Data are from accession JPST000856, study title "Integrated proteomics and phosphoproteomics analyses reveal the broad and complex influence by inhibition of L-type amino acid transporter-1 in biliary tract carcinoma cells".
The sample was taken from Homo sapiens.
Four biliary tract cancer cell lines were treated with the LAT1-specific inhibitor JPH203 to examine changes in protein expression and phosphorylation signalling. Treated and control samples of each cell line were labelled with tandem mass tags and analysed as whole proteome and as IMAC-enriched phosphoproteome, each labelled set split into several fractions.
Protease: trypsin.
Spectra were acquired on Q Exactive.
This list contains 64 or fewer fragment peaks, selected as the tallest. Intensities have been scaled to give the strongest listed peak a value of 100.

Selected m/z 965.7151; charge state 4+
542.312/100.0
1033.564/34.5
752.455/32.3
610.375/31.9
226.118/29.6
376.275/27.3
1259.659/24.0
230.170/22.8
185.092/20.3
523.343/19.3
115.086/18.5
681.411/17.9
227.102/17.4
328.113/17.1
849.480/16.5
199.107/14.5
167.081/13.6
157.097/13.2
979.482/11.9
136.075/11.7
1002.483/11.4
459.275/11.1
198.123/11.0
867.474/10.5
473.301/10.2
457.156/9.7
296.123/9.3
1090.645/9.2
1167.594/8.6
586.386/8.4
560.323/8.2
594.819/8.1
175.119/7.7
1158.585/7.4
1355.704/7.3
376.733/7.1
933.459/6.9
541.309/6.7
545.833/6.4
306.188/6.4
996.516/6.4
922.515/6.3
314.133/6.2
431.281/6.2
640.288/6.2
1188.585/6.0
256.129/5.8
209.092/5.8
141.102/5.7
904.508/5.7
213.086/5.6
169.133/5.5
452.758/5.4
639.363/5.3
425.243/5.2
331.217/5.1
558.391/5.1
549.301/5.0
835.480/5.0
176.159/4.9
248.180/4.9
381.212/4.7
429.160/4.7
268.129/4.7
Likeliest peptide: [+229.1629]-SRIPS[+79.9663]PLQPEMQGTPDDEPSEPEPSPSTLIYR (90%)
PTMs: a TMT 6/10/11-plex tag on the N-terminus and phosphorylation on S5; Molecular formula: C161[13C]4H261N41[15N]O60PS; Calculated monoisotopic mass: 3858.8226 Da; Matched intensity: 33%; Source protein: Protein lin-37 homolog (LIN37, Q96GY3); Taxon: Homo sapiens; Measured neutral mass: 3858.831 Da; Order not shown by the fragments: S1-R2, P4-Q8, P9-E21, P22-E23, P24-S25, P26-Y31
Fragment matches: 175.119 = y1 | 849.480 = y7 | 425.243 = y7²⁺ | 1033.564 = y9 | 1259.659 = y11 | 473.301 = b2 | 586.386 = b3 | 594.819 = b8²⁺ | 752.455 = b5-H3PO4 | 376.733 = b5-H3PO4²⁺ | 1090.645 = b8-H3PO4 | 545.833 = b8-H3PO4²⁺ | 558.391 = a3 | 256.129 = internal GTP | 296.123 = internal TPD-H2O | 314.133 = internal TPD | 328.113 = internal PDD | 429.160 = internal TPDD | 457.156 = internal PDDE | 136.075 = imm. Y | 230.170 = tag ion